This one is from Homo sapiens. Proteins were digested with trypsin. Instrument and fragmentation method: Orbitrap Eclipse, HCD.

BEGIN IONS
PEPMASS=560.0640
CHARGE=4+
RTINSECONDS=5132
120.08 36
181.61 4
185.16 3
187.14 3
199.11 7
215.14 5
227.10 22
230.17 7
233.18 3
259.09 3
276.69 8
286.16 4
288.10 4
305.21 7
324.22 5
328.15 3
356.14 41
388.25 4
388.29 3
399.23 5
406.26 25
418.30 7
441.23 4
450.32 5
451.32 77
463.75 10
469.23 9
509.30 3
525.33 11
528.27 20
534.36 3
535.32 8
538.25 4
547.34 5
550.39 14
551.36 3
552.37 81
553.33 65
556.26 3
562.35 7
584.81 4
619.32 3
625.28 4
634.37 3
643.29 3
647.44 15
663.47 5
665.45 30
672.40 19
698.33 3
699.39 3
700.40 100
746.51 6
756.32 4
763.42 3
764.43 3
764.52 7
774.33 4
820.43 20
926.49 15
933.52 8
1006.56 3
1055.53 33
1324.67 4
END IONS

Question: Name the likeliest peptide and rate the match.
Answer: (tmtpro)-TFFPEEISSMVLTK(tmtpro), 99%

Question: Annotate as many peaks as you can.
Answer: 451.32 is y1 | 552.37 is y2 | 276.69 is y2++ | 665.45 is y3 | 764.52 is y4 | 535.32 is y7++ | 406.26 is b1 | 553.33 is b2 | 700.40 is b3 | 926.49 is b5 | 1055.53 is b6 | 534.36 is y2-H2O | 647.44 is y3-H2O | 324.22 is y3-H2O++ | 746.51 is y4-H2O | 1324.67 is b9-H2O | 525.33 is a2 | 672.40 is a3 | 187.14 is LT-CO internal | 199.11 is PE-CO internal | 215.14 is LT internal | 227.10 is PE internal | 259.09 is EE internal | 356.14 is PEE internal | 469.23 is PEEI internal | 556.26 is PEEIS internal | 643.29 is PEEISS internal | 120.08 is Imm-F | 305.21 is whole tag

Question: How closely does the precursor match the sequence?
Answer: m/z calculated: 560.0650. Resulting error: -1.8 ppm.

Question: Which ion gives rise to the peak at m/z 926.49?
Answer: That's b5 at m/z 926.49, in other words the first 5 residues (TFFPE), charge 1+.

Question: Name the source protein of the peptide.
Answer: Heat shock-related 70 kDa protein 2 (HSPA2, P54652), residues 114 to 127.